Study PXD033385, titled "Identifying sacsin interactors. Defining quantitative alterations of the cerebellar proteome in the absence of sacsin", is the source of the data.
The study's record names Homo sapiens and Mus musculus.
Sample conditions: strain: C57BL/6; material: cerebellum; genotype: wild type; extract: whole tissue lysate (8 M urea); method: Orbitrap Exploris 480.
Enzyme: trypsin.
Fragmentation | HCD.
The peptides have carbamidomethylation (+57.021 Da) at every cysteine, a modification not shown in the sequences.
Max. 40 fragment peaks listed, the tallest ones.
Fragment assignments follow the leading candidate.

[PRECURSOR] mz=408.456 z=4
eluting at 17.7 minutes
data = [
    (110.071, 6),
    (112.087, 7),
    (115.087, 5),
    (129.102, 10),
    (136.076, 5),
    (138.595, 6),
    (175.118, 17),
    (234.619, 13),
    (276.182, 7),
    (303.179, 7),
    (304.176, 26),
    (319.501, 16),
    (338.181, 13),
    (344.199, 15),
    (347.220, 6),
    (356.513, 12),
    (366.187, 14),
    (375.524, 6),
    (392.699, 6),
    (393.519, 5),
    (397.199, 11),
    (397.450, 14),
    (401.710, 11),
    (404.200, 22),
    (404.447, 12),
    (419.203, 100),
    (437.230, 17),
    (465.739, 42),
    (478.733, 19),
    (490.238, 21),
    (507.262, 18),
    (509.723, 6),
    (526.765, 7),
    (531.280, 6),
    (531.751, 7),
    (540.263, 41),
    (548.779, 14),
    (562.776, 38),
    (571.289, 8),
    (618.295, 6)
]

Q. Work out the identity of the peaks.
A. R-NH3 immonium (112.087), y1 (175.118), a2 (276.182), y2 (303.179), b2 (304.176), y5^2 (344.199), y6^2 (401.710), prec-NH3^4 (404.200), prec-NH3^4 iso1 (404.447), b3 (419.203), y7^2 (437.230), y8^2 (465.739), b4 (490.238), y9^2 (507.262), y4 (531.280), y10-NH3^2 (562.776), y10^2 (571.289), b5 (618.295)

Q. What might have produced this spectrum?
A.
#1 RFDAQT(-h2o)GADREVQR (prob. 0.90)

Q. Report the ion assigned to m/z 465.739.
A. At m/z 465.739: y8^2, corresponding to the last 8 residues (GADREVQR), charge 2+.

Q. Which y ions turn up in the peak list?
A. y1, y2, y4, y5, y6, y7, y8, y9 and y10.

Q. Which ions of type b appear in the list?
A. b2, b3, b4 and b5.

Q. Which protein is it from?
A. 26S proteasome regulatory subunit 6B (PSMC4, P43686, Homo sapiens), residues 274 to 287 (shared; other genes: 1).